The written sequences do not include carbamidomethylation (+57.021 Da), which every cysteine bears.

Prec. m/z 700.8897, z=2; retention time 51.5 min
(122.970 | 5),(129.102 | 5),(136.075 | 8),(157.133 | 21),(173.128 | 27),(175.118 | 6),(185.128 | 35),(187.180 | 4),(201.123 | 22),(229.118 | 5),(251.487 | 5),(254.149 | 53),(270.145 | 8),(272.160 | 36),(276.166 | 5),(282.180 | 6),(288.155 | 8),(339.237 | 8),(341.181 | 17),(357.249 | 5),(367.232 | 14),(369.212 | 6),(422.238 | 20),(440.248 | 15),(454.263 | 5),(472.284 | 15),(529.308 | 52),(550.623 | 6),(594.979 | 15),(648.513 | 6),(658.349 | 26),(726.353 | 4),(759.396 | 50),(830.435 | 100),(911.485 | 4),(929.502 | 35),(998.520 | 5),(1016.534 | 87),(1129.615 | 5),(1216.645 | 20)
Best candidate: LASISVATEGPVTR (confidence 99%)
Modified residues: none; Elemental formula: C60H105N17O21; Theoretical neutral mass: 1399.7671 Da; Error: -1.6 ppm; Intensity explained: 76%; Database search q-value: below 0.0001; Protein: Cortactin-binding protein 2 (Cttnbp2, B9EJA2); Position in protein: 289-302; Taxon: Mus musculus; Measured neutral mass: 1399.765 Da; Order not fixed by the main ion series: L1-A2, S5-V6, G10-V12
Fragment annotation:
157.13 a(2)
173.13 SI-CO internal
175.12 y(1)
185.13 b(2)
201.12 SI internal
254.15 b(3)-H2O
270.15 SIS-H2O internal
272.16 b(3)
276.17 y(2)
288.16 SIS internal
367.23 b(4)-H2O
454.26 b(5)-H2O
529.31 y(5)
658.35 y(6)
759.40 y(7)
830.44 y(8)
911.49 b(10)-H2O
998.52 y(10)-H2O
1016.53 y(10)
1129.62 y(11)
1216.65 y(12)

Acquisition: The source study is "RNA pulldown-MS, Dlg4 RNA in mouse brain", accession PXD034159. The sample under study is from Mus musculus. Sample conditions: material: brain lysate; extract: RNA pulldown eluate (biotin elution). Protein cleavage by trypsin. Instrument | Q Exactive HF.